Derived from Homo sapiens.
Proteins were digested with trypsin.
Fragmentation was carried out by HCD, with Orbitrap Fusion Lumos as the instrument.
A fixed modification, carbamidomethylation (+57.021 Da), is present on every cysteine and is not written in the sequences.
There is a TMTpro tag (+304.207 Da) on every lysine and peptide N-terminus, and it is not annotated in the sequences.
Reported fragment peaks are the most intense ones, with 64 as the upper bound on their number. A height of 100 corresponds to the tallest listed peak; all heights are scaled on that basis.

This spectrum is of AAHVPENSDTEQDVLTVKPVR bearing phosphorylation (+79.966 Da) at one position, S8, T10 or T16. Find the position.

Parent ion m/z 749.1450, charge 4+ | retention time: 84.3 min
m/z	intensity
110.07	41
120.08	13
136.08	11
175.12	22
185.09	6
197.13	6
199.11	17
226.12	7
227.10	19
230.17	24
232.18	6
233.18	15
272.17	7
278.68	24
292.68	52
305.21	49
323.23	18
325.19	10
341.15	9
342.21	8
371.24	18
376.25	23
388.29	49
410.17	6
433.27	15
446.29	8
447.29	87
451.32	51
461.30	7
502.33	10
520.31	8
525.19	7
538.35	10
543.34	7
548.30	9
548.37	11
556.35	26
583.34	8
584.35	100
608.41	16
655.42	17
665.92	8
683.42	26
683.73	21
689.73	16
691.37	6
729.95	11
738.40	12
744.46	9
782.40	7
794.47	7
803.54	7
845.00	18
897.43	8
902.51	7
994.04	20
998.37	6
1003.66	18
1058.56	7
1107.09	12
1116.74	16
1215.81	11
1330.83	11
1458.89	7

The modification is located at S8, i.e. AAHVPENS[Phospho]DTEQDVLTVKPVR. For y12 2+ at 845.00 and y13 2+ at 902.51, S8 gives a match and placement on T10 gives none. What is seen for y8 2+ at 608.41, y12 2+ at 845.00 and y6 at 1003.66 fits S8 and does not fit T16.

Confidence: near certain, 98%
Peak assignments: y1 175.12, y3 371.24, y4 803.54, y6 1003.66, y6 2+ 502.33, y7 1116.74, y8 1215.81, y8 2+ 608.41, y9 1330.83, y9 2+ 665.92, y10 1458.89, y10 2+ 729.95, y11 2+ 794.47, y12 2+ 845.00, y13 2+ 902.51, b1 376.25, b2 447.29, b3 584.35, b3 2+ 292.68, b4 683.42, b4 2+ 342.21, y15-H3PO4 2+ 994.04, y16-H3PO4 2+ 1058.56, y17-H3PO4 2+ 1107.09, a3 556.35, a4 655.42, int VP 197.13, int PE-CO 199.11, int PE 227.10, int PEN 341.15, immonium H 110.07, intact tag 305.21